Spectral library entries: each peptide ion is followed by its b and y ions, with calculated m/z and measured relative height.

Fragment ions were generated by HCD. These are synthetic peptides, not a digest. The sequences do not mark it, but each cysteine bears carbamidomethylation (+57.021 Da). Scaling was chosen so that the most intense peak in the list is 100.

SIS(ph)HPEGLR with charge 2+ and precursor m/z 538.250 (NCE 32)
175.12 <9%> y1
201.12 <4%> b2
286.16 <2%> y5^2+
345.22 <8%> y3
354.69 <11%> y6^2+
368.12 <1%> b3
438.19 <6%> y7^2+
474.27 <5%> y4
505.18 <1%> b4
571.32 <100%> y5
708.38 <8%> y6
875.38 <2%> y7

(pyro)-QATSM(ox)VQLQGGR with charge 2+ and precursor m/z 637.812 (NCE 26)
175.12 <23%> y1
183.08 <3%> b2
232.14 <6%> y2
284.12 <7%> b3
289.16 <64%> y3
371.16 <9%> b4
417.22 <58%> y4
452.74 <11%> y8^2+
496.25 <15%> y9^2+
518.19 <33%> b5
530.30 <64%> y5
546.78 <10%> y10^2+
617.26 <27%> b6
658.36 <100%> y6
745.32 <17%> b7
757.43 <69%> y7
858.40 <16%> b8
904.47 <15%> y8
991.50 <5%> y9
1043.48 <2%> b10

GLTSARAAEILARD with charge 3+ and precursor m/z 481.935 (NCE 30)
171.11 <9%> b2
237.64 <2%> y4^2+
272.16 <2%> b3
361.18 <10%> y3
474.27 <15%> y4
507.79 <3%> y9^2+
543.31 <10%> y10^2+
586.82 <33%> y11^2+
637.35 <100%> y12^2+
657.37 <1%> b7
716.39 <3%> y6
857.45 <5%> b9
970.53 <2%> b10

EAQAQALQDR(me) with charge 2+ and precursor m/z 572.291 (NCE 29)
189.13 <11%> y1
201.09 <6%> b2
304.16 <12%> y2
329.15 <23%> b3
372.70 <2%> y6^2+
400.18 <10%> b4
432.22 <33%> y3
472.25 <6%> y8^2+
507.77 <2%> y9^2+
528.24 <3%> b5
545.30 <55%> y4
616.34 <100%> y5
744.40 <69%> y6
815.44 <90%> y7
943.50 <14%> y8

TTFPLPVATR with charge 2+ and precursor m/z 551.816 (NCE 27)
203.10 <13%> b2
272.17 <6%> y5^2+
328.71 <3%> y6^2+
350.17 <2%> b3
377.23 <18%> y7^2+
447.22 <2%> b4
450.77 <44%> y8^2+
543.32 <40%> y5
656.41 <7%> y6
753.46 <100%> y7
900.53 <18%> y8

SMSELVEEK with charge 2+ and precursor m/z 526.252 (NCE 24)
147.11 <13%> y1
219.08 <32%> b2
276.16 <5%> y2
306.11 <4%> b3
405.20 <8%> y3
417.22 <5%> y7^2+
435.15 <2%> b4
482.74 <5%> y8^2+
504.27 <12%> y4
548.24 <2%> b5
617.35 <12%> y5
746.39 <9%> y6
833.43 <100%> y7

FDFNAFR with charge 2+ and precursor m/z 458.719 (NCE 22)
175.12 <5%> y1
263.10 <56%> b2
322.19 <11%> y2
327.67 <9%> y5^2+
393.22 <17%> y3
410.17 <5%> b3
507.27 <33%> y4
524.21 <2%> b4
595.25 <2%> b5
654.34 <100%> y5
769.36 <44%> y6

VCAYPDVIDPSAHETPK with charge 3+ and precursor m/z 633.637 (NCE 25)
244.17 <7%> y2
260.11 <39%> b2
331.14 <38%> b3
345.21 <3%> y3
433.72 <38%> y8^2+
474.26 <1%> y4
491.24 <8%> y9^2+
494.21 <12%> b4
547.78 <3%> y10^2+
597.31 <6%> y11^2+
611.31 <3%> y5
654.83 <2%> y12^2+
682.35 <2%> y6
703.35 <100%> y13^2+
706.29 <8%> b6
769.38 <2%> y7
784.88 <24%> y14^2+
805.35 <11%> b7
820.40 <28%> y15^2+
866.44 <28%> y8
900.42 <7%> y16^2+
981.46 <17%> y9
1033.47 <1%> b9
1094.55 <8%> y10
1193.62 <1%> y11
1308.64 <1%> y12
1405.70 <2%> y13

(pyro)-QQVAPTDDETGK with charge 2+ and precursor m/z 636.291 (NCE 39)
147.11 <10%> y1
204.13 <11%> y2
240.10 <100%> b2
305.18 <23%> y3
339.17 <60%> b3
410.20 <3%> b4
431.69 <12%> y8^2+
434.22 <13%> y4
507.26 <2%> b5
549.25 <12%> y5
664.28 <19%> y6
765.33 <24%> y7
862.38 <51%> y8
933.42 <10%> y9

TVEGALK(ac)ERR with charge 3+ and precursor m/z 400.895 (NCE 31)
166.11 <1%> y2^2+
175.12 <9%> y1
201.12 <11%> b2
315.69 <2%> y4^2+
331.22 <7%> y2
372.23 <3%> y5^2+
407.75 <3%> y6^2+
436.26 <39%> y7^2+
460.26 <1%> y3
500.78 <100%> y8^2+
550.31 <11%> y9^2+
630.37 <1%> y4

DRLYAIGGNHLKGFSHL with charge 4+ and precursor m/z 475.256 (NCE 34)
132.10 <25%> y1
269.16 <21%> y2
272.14 <9%> b2
310.16 <2%> b5^2+
356.19 <5%> y3
385.22 <18%> b3
389.54 <2%> y11^3+
395.22 <1%> b7^2+
404.22 <4%> b11^3+
469.76 <7%> y8^2+
526.79 <4%> y9^2+
548.28 <41%> b4
549.28 <10%> b10^2+
555.30 <6%> y10^2+
560.28 <11%> y5
583.81 <76%> y11^2+
619.32 <100%> b5
640.35 <13%> y12^2+
675.87 <3%> y13^2+
688.38 <13%> y6
698.38 <2%> b13^2+
732.40 <2%> b6
801.46 <9%> y7
938.52 <2%> y8

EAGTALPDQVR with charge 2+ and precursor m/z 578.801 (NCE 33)
175.12 <6%> y1
201.09 <5%> b2
258.11 <2%> b3
307.67 <7%> y5^2+
359.16 <2%> b4
364.21 <1%> y6^2+
402.25 <13%> y3
430.19 <2%> b5
517.27 <3%> y4
543.28 <1%> b6
614.33 <100%> y5
727.41 <27%> y6
798.45 <22%> y7
899.49 <5%> y8
956.52 <13%> y9